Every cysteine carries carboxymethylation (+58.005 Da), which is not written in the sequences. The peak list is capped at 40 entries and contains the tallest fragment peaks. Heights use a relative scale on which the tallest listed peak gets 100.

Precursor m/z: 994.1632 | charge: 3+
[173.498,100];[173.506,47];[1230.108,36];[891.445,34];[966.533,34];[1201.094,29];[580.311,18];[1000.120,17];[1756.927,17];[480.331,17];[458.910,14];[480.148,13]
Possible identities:
- GPTGPIGPP[Oxidation]GPAGQP[Oxidation]GDKGESGAP[Oxidation]GLP[Oxidation]GIAGPR - 0.25
Marked peaks: 580.311 (b7), 966.533 (y10), 1201.094 (y26(2+))

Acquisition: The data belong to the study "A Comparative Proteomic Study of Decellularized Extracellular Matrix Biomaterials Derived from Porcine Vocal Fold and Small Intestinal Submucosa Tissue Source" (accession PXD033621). Species of origin: Sus scrofa. Sample conditions: material: vocal fold; treatment: native (not decellularized). Proteins were cut into peptides with trypsin. The instrument was Orbitrap Fusion.